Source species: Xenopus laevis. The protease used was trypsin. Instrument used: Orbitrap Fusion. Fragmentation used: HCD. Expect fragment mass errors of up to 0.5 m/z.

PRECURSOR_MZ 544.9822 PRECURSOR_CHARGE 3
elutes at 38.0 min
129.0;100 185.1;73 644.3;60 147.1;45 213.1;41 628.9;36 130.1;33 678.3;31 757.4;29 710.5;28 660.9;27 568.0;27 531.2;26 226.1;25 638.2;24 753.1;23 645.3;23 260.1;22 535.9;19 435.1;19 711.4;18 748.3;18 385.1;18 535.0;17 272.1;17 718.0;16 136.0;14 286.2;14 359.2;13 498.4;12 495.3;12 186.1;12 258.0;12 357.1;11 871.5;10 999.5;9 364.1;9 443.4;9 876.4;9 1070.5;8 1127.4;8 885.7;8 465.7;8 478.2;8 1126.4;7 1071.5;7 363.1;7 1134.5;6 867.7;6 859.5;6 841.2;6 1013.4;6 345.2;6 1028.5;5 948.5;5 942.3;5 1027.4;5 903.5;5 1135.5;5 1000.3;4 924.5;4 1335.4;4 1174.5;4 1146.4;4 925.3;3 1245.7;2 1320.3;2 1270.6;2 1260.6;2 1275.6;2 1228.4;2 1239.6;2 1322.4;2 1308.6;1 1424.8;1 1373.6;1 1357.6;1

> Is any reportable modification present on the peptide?
No, none to report.

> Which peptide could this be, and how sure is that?
KAYAEANKILGDVIK (99%)

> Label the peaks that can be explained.
129.0: y1-H2O
136.0: Y immonium
147.1: y1
260.1: y2
345.2: b3-H2O
359.2: y3
363.1: b3
443.4: y8^2
495.3: b9^2
531.2: y5
535.9: y10^2
628.9: b12-H2O^2
638.2: b12^2
644.3: y6
645.3: y6 M+1
678.3: b13-H2O^2
748.3: b7
753.1: y14^2
757.4: y7
876.4: b8
999.5: y9
1000.3: y9 M+1
1070.5: y10
1071.5: y10 M+1
1270.6: y12
1373.6: b13

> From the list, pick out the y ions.
y1, y2, y3, y5, y6, y7, y8, y9, y10, y12 and y14.

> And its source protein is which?
Pyruvate carboxylase (LOC108715122, A0A1L8GCZ4), residues 892 to 906; number of other genes with the same peptide: 1.

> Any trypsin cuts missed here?
2; cleavage was missed after K1 and K8.